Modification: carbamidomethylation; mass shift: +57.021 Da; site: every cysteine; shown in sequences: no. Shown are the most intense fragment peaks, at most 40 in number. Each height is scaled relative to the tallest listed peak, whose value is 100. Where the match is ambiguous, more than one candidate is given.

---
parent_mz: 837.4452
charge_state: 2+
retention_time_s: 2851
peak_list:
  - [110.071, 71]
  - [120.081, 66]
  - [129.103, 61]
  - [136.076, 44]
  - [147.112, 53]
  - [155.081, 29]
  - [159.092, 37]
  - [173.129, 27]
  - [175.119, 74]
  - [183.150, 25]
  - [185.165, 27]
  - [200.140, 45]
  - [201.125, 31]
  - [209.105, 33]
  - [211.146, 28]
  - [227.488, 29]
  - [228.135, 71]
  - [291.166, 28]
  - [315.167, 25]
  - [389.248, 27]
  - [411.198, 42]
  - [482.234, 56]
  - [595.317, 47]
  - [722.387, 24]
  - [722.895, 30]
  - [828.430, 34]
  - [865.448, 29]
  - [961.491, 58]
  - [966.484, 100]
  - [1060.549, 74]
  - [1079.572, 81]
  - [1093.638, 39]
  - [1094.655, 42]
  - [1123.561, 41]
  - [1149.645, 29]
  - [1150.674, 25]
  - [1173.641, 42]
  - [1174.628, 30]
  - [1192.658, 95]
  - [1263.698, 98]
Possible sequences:
1. TATHALITGLEEYVR | 90%
Modifications: none | Molecular formula: C74H120N20O24 | Monoisotopic mass: 1672.8784 Da | Precursor mass error: -1.5 ppm | Bond coverage: 6 of 14 | Protein's organism: Bos taurus | Neutral mass: 1672.876 Da | Stretches of unproven order: T1-H4, G9-V14
Explained peaks:
| m/z | ion |
|---|---|
| 110.071 | imm. H |
| 136.076 | imm. Y |
| 155.081 | b2-H2O |
| 175.119 | y1 |
| 209.105 | internal HA |
| 411.198 | b4 |
| 482.234 | b5 |
| 595.317 | b6 |
| 828.430 | precursor-H2O++ |
| 865.448 | y7 |
| 966.484 | y8 |
| 1079.572 | y9 |
| 1174.628 | y10-H2O |
| 1192.658 | y10 |
| 1263.698 | y11 |

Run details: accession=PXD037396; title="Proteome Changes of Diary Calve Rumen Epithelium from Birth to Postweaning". organism=Bos taurus. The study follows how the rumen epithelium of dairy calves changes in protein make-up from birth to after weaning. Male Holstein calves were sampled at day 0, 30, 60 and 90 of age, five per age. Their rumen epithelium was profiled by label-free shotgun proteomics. Sample details: strain: Holstein; material: rumen epithelium. The proteins underwent trypsin digestion. MS instrument: Q Exactive HF | fragmentation: HCD.